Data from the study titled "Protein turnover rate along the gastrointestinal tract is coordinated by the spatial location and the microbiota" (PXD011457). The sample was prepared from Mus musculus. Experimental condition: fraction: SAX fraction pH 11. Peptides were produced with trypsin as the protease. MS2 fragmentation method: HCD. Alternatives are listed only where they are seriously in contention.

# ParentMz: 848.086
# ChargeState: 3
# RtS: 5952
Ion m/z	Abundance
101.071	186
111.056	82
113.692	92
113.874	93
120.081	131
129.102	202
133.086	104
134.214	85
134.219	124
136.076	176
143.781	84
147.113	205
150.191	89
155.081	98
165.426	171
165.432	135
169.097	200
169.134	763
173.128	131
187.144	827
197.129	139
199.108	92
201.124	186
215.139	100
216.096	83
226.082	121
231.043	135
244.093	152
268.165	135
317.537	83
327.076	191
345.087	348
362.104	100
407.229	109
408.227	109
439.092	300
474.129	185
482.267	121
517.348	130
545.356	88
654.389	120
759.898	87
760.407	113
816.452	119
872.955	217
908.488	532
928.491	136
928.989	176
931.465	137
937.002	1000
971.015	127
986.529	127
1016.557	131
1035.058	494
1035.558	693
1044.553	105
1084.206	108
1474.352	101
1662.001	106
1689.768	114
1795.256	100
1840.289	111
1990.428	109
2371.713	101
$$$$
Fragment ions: [(147.113, "y1"), (759.898, "y13(2+)"), (816.452, "y14(2+)"), (908.488, "y16(2+)"), (937.002, "y17(2+)"), (986.529, "y18(2+)"), (1035.058, "y19(2+)"), (231.043, "b2"), (345.087, "b3"), (474.129, "b4"), (129.102, "y1-H2O"), (201.124, "y2-NH3"), (928.491, "y17-NH3(2+)"), (327.076, "b3-H2O"), (928.989, "y17-NH3(2+)+i"), (1035.558, "y19(2+)+i")]
Interpretation: C(pyrocam)SNEPVGPSIAALTSEERTRWAK (0.40)
Measured neutral mass: 2541.236 Da